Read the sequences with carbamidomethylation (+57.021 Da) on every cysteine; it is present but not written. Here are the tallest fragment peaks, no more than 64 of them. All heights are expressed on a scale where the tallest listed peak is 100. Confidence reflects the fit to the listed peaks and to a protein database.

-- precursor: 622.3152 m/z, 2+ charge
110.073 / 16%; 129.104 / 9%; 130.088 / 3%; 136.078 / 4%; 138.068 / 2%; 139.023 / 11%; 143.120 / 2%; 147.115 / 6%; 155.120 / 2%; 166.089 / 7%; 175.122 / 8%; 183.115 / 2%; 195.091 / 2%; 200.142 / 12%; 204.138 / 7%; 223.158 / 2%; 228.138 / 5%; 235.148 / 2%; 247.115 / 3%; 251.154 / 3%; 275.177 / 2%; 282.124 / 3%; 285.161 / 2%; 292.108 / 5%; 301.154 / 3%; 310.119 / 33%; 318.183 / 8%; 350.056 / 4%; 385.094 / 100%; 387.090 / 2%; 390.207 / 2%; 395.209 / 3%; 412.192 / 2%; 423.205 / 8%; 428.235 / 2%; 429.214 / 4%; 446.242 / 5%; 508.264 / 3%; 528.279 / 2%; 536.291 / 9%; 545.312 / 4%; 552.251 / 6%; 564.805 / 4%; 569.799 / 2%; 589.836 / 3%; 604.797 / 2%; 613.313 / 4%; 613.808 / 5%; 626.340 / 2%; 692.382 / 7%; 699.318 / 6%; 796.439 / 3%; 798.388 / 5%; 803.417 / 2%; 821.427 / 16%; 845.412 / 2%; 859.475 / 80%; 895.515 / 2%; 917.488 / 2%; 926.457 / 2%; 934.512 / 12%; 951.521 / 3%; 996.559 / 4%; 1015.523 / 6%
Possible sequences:
- DGHIEFVQNGK: firm, 99%
Chemical formula: C54H82N16O18
Error: +13.3 ppm
Cleavages seen: 10 of 10
Observed mass: 1242.616 Da
Identified fragments: y1 147.115; y2 204.138; y3 318.183; y4 446.242; y5 545.312; y6 692.382; y7 821.427; y8 934.512; y9++ 536.291; y10++ 564.805; b3 310.119; b4 423.205; b5 552.251; b6 699.318; b7 798.388; b8 926.457; y1-H2O 129.104; y1-NH3 130.088; y3-NH3 301.154; y4-NH3 429.214; y7-H2O 803.417; y8-NH3 917.488; b3-H2O 292.108; a3 282.124; a4 395.209; parent-H2O++ 613.313; parent-NH3++ 613.808; IEF internal 390.207; imm H 110.073

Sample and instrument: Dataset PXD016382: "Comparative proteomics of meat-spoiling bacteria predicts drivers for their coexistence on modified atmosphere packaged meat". Sample details: material: bacterial cells; medium: meat simulation medium; time: exponential growth phase. The digesting enzyme was trypsin. MS/MS on Q Exactive HF-X, fragmentation by HCD.